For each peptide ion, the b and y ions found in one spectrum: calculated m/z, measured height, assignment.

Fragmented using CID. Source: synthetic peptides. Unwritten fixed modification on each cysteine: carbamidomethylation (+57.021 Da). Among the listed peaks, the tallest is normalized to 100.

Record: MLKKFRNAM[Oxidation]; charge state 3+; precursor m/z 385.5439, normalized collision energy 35
- 166.053 [11] [y1]
- 187.117 [1] [b3^2]
- 237.090 [5] [y2]
- 245.132 [5] [b2]
- 254.121 [8] [y4^2]
- 327.655 [3] [y5^2]
- 351.133 [6] [y3]
- 373.227 [46] [b3]
- 391.703 [5] [y6^2]
- 402.749 [6] [b6^2]
- 455.750 [58] [y7^2]
- 459.771 [6] [b7^2]
- 495.289 [33] [b8^2]
- 501.322 [1] [b4]
- 507.234 [2] [y4]
- 512.292 [100] [y8^2]
- 654.303 [4] [y5]
- 782.398 [5] [y6]

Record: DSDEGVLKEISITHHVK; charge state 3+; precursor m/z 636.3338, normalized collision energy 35
- 203.066 [3] [b2]
- 246.181 [4] [y2]
- 260.653 [2] [y4^2]
- 311.177 [5] [y5^2]
- 318.093 [6] [b3]
- 367.719 [5] [y6^2]
- 383.240 [12] [y3]
- 411.235 [16] [y7^2]
- 422.706 [1] [b8^2]
- 447.136 [6] [b4]
- 467.777 [16] [y8^2]
- 487.227 [6] [b9^2]
- 504.157 [3] [b5]
- 520.299 [19] [y4]
- 532.298 [5] [y9^2]
- 543.769 [3] [b10^2]
- 587.285 [6] [b11^2]
- 596.346 [16] [y10^2]
- 603.226 [12] [b6]
- 621.347 [45] [y5]
- 643.827 [2] [b12^2]
- 652.888 [16] [y11^2]
- 694.351 [6] [b13^2]
- 702.422 [12] [y12^2]
- 716.310 [8] [b7]
- 730.933 [100] [y13^2]
- 734.431 [19] [y6]
- 762.881 [5] [b14^2]
- 795.454 [53] [y14^2]
- 821.463 [50] [y7]
- 831.410 [26] [b15^2]
- 844.405 [14] [b8]
- 852.968 [83] [y15^2]
- 880.944 [50] [b16^2]
- 896.484 [4] [y16^2]
- 934.547 [5] [y8]
- 973.447 [25] [b9]
- 1063.589 [5] [y9]
- 1086.531 [7] [b10]
- 1173.563 [6] [b11]
- 1191.684 [1] [y10]
- 1286.647 [2] [b12]
- 1304.769 [1] [y11]
- 1387.695 [1] [b13]
- 1524.754 [1] [b14]

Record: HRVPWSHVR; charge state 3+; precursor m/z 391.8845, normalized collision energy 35
- 147.587 [3] [b2^2]
- 175.119 [48] [y1]
- 197.121 [4] [b3^2]
- 206.127 [16] [y3^2]
- 249.643 [16] [y4^2]
- 274.187 [26] [y2]
- 294.167 [20] [b2]
- 338.688 [37] [b5^2]
- 342.682 [25] [y5^2]
- 382.204 [52] [b6^2]
- 391.209 [1] [y6^2]
- 411.246 [100] [y3]
- 440.743 [10] [y7^2]
- 450.733 [29] [b7^2]
- 490.288 [7] [b4]
- 498.278 [61] [y4]
- 500.267 [40] [b8^2]
- 518.794 [14] [y8^2]
- 676.368 [5] [b5]
- 684.358 [6] [y5]
- 763.400 [2] [b6]
- 781.410 [2] [y6]
- 880.479 [1] [y7]
- 900.459 [1] [b7]

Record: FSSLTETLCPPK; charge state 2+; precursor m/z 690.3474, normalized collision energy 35
- 235.108 [3] [b2]
- 244.166 [8] [y2]
- 322.140 [3] [b3]
- 341.218 [100] [y3]
- 358.194 [1] [y6^2]
- 435.224 [6] [b4]
- 473.239 [1] [y8^2]
- 501.249 [53] [y4]
- 529.781 [2] [y9^2]
- 536.271 [5] [b5]
- 573.297 [10] [y10^2]
- 614.333 [17] [y5]
- 665.314 [7] [b6]
- 715.381 [30] [y6]
- 766.362 [4] [b7]
- 844.423 [46] [y7]
- 879.446 [14] [b8]
- 945.471 [62] [y8]
- 1039.476 [46] [b9]
- 1058.555 [9] [y9]
- 1136.529 [2] [b10]
- 1145.587 [18] [y10]
- 1232.619 [2] [y11]
- 1233.582 [2] [b11]

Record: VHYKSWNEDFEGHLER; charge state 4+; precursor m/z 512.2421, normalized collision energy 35
- 175.119 [2] [y1]
- 185.440 [1] [y4^3]
- 204.447 [1] [y5^3]
- 209.126 [2] [y3^2]
- 237.135 [14] [b2]
- 247.461 [1] [y6^3]
- 264.650 [1] [b4^2]
- 277.656 [3] [y4^2]
- 304.162 [3] [y2]
- 306.167 [16] [y5^2]
- 308.166 [1] [b5^2]
- 334.826 [1] [y8^3]
- 348.835 [1] [b8^3]
- 370.688 [1] [y6^2]
- 377.840 [1] [y9^3]
- 387.177 [2] [b9^3]
- 400.198 [4] [b3]
- 401.206 [2] [b6^2]
- 415.855 [1] [y10^3]
- 417.246 [12] [y3]
- 436.200 [1] [b10^3]
- 444.222 [14] [y7^2]
- 458.227 [1] [b7^2]
- 477.881 [1] [y11^3]
- 479.214 [1] [b11^3]
- 498.221 [2] [b12^3]
- 501.736 [9] [y8^2]
- 506.892 [1] [y12^3]
- 522.749 [1] [b8^2]
- 528.293 [1] [b4]
- 543.908 [6] [b13^3]
- 549.590 [6] [y13^3]
- 554.305 [3] [y4]
- 566.257 [5] [y9^2]
- 580.262 [6] [b9^2]
- 581.602 [2] [b14^3]
- 603.945 [100] [y14^3]
- 611.326 [5] [y5]
- 615.325 [1] [b5]
- 623.278 [7] [y10^2]
- 624.616 [2] [b15^3]
- 649.631 [16] [y15^3]
- 653.796 [2] [b10^2]
- 716.318 [3] [y11^2]
- 718.318 [4] [b11^2]
- 740.369 [2] [y6]
- 746.828 [3] [b12^2]
- 759.834 [22] [y12^2]
- 801.404 [1] [b6]
- 815.358 [1] [b13^2]
- 823.882 [1] [y13^2]
- 871.900 [1] [b14^2]
- 887.437 [1] [y7]
- 905.413 [1] [y14^2]
- 915.447 [1] [b7]
- 973.943 [1] [y15^2]
- 1002.464 [1] [y8]
- 1044.490 [1] [b8]
- 1131.506 [1] [y9]
- 1159.517 [1] [b9]
- 1245.549 [1] [y10]

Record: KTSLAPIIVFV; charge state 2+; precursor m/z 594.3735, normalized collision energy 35
- 230.150 [1] [b2]
- 251.155 [1] [b5^2]
- 265.155 [44] [y2]
- 317.182 [1] [b3]
- 356.224 [1] [b7^2]
- 364.223 [10] [y3]
- 412.766 [4] [b8^2]
- 430.266 [9] [b4]
- 462.300 [17] [b9^2]
- 477.307 [7] [y4]
- 501.303 [31] [b5]
- 535.834 [89] [b10^2]
- 590.391 [1] [y5]
- 598.356 [1] [b6]
- 687.444 [27] [y6]
- 711.440 [9] [b7]
- 758.481 [7] [y7]
- 824.524 [28] [b8]
- 871.565 [1] [y8]
- 923.592 [100] [b9]
- 958.597 [2] [y9]
- 1059.645 [1] [y10]
- 1070.661 [4] [b10]

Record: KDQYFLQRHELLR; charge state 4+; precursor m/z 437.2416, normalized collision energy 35
- 175.119 [9] [y1]
- 201.147 [1] [y3^2]
- 223.134 [1] [y5^3]
- 244.129 [3] [b2]
- 265.668 [1] [y4^2]
- 268.129 [1] [b4^2]
- 275.168 [1] [y6^3]
- 288.203 [13] [y2]
- 317.854 [3] [y7^3]
- 334.198 [2] [y5^2]
- 341.663 [1] [b5^2]
- 355.549 [19] [y8^3]
- 372.188 [3] [b3]
- 398.205 [2] [b6^2]
- 401.287 [16] [y3]
- 404.572 [4] [y9^3]
- 406.212 [7] [b9^3]
- 412.248 [10] [y6^2]
- 449.226 [5] [b10^3]
- 458.926 [6] [y10^3]
- 462.235 [1] [b7^2]
- 476.278 [60] [y7^2]
- 486.921 [1] [b11^3]
- 501.612 [9] [y11^3]
- 524.616 [4] [b12^3]
- 530.330 [11] [y4]
- 532.820 [100] [y8^2]
- 535.251 [15] [b4]
- 540.285 [88] [b8^2]
- 606.354 [23] [y9^2]
- 608.815 [8] [b9^2]
- 667.389 [3] [y5]
- 673.336 [2] [b10^2]
- 682.320 [8] [b5]
- 687.886 [14] [y10^2]
- 795.404 [1] [b6]
- 809.428 [1] [y12^2]
- 923.462 [1] [b7]
- 951.548 [1] [y7]
- 1064.632 [1] [y8]
- 1079.563 [1] [b8]

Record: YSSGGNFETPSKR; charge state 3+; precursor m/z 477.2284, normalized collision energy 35
- 152.111 [1] [y2^2]
- 175.119 [1] [y1]
- 244.153 [1] [y4^2]
- 251.103 [17] [b2]
- 294.677 [6] [y5^2]
- 303.214 [1] [y2]
- 338.135 [1] [b3]
- 359.198 [1] [y6^2]
- 390.246 [1] [y3]
- 395.156 [1] [b4]
- 432.732 [2] [y7^2]
- 452.178 [1] [b5]
- 487.299 [1] [y4]
- 489.754 [3] [y8^2]
- 518.265 [4] [y9^2]
- 546.775 [15] [y10^2]
- 566.221 [1] [b6]
- 588.346 [1] [y5]
- 590.291 [100] [y11^2]
- 628.283 [1] [b12^2]
- 633.807 [42] [y12^2]
- 713.289 [1] [b7]
- 717.389 [1] [y6]
- 842.332 [1] [b8]
- 864.457 [1] [y7]
- 943.379 [1] [b9]
- 1035.522 [1] [y9]

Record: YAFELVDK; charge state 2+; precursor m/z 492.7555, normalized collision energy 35
- 147.113 [1] [y1]
- 235.108 [31] [b2]
- 262.140 [3] [y2]
- 302.171 [1] [y5^2]
- 361.208 [4] [y3]
- 375.705 [5] [y6^2]
- 382.176 [4] [b3]
- 411.224 [1] [y7^2]
- 474.292 [6] [y4]
- 511.219 [2] [b4]
- 603.335 [13] [y5]
- 624.303 [2] [b5]
- 723.371 [3] [b6]
- 750.403 [100] [y6]
- 821.440 [10] [y7]
- 838.398 [2] [b7]

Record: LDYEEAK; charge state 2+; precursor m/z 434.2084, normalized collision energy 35
- 147.113 [1] [y1]
- 218.150 [8] [y2]
- 229.118 [35] [b2]
- 320.153 [2] [y5^2]
- 347.193 [3] [y3]
- 377.666 [1] [y6^2]
- 392.182 [3] [b3]
- 476.235 [8] [y4]
- 521.224 [2] [b4]
- 639.298 [100] [y5]
- 650.267 [5] [b5]
- 721.304 [2] [b6]
- 754.325 [25] [y6]